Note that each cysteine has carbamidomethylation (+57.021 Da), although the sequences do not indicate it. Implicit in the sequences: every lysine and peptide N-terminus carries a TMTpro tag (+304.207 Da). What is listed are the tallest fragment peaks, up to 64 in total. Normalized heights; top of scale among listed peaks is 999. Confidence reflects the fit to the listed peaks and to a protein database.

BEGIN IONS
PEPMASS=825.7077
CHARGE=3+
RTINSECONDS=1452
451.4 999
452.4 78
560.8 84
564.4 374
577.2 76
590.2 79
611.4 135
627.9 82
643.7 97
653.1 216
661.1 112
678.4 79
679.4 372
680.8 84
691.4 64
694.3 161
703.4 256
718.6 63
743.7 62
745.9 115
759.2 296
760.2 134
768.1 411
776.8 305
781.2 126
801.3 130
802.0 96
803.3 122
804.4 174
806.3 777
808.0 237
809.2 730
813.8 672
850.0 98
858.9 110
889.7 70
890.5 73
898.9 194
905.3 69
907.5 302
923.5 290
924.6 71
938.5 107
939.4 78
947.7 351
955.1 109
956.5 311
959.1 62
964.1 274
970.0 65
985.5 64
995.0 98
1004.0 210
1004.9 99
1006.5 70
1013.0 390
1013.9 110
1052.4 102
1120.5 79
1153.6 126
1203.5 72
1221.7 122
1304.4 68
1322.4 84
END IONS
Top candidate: GS(ph)TESCNTTTEDEDLK 0.65; else GST(ph)ESCNTTTEDEDLK 0.30
Localization is not certain.
Protein: Calcium/calmodulin-dependent protein kinase type II subunit gamma (Camk2g, Q923T9)
Position in protein: 380-395
Species: Mus musculus
What each peak is (best match):
y1	451.4
b11-H2O++	768.1
b15++	1013.0
y2	564.4
y3	679.4
b14++	956.5
b11++	776.8
b14-H3PO4++	907.5
y5 or y13++	923.5
b15-H3PO4++	964.1
b10-H2O++	703.4
b15-H2O++	1004.0
b13++	898.9
b8++	611.4
y7	1153.6
y12++	858.9
y6	1052.4
b13-H3PO4++ or y12-H2O++	850.0
b9	1322.4
y8++	627.9
y9++	678.4
b7	1120.5
y1 M+1	452.4
y7++	577.2
b8-H2O	1203.5
b6	1006.5
b9-H2O	1304.4

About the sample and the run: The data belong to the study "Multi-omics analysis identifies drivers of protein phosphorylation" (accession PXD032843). The sample was sourced from Mus musculus. Sample conditions: strain: Collaborative Cross strains (mixed in multiplex); material: kidney; treatment: fasted 6 hours; extract: Fe-NTA phosphopeptide enrichment; multiplexed samples: male and female mice of 58 Collaborative Cross strains plus pooled reference. Peptides were generated by digestion with trypsin. Ions fragmented via CID. Low-resolution MS/MS; allow 0.5 m/z on fragment masses.